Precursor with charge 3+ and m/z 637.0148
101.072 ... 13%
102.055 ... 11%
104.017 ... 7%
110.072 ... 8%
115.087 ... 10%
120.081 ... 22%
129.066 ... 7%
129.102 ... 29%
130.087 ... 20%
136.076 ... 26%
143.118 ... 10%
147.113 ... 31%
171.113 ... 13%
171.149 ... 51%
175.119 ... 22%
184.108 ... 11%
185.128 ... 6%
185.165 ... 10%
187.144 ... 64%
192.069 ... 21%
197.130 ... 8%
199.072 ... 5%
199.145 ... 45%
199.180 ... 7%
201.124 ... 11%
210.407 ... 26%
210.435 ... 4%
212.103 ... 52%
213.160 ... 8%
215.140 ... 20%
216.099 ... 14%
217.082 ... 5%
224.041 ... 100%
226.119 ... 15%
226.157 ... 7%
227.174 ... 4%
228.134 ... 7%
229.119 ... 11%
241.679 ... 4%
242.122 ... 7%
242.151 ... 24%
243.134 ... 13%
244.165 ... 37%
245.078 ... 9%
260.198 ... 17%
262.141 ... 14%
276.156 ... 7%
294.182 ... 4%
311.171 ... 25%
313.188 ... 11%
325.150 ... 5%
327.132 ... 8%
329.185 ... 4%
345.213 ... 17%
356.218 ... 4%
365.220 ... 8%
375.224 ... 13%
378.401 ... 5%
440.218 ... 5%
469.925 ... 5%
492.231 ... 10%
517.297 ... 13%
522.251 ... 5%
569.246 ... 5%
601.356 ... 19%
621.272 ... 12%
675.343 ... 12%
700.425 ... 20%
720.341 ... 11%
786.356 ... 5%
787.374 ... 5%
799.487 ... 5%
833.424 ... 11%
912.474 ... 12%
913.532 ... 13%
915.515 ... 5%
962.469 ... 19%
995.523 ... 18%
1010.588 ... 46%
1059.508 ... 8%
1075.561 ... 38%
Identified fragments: a2 at 101.072 | immonium E at 102.055 | b2 at 129.066 | y1-H2O at 129.102 | y1-NH3 at 130.087 | y1 at 147.113 | y2-H2O at 226.157 | b3 at 242.151 | y2 at 244.165 | internal PNV at 311.171 | b4 at 313.188 | internal SQI at 329.185 | y3 at 345.213 | internal VLE(me) at 356.218 | y5 at 601.356 | y6 at 700.425 | b8 at 786.356 | y7 at 799.487 | y8 at 913.532 | y9 at 1010.588
Potential peptides:
  AGLAEESQIPNVVLE(me)TPK (probable, 90%)
Modifications: methylation on E15 | Calculated monoisotopic mass: 1908.0204 Da | Explained intensity: 27% | Protein: Arginine--tRNA ligase (argS, P46906) | Residues: 22-39 | Observed mass: 1908.023 Da | Residues the ladder does not order: A1-G2, E5-Q8, L14-E15

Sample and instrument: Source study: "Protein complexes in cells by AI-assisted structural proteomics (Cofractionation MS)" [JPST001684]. Sample source (organism): Bacillus subtilis subsp. subtilis str. 168. Recorded for this sample: strain: 168. The proteins underwent trypsin digestion. Note that the instrument was Q Exactive.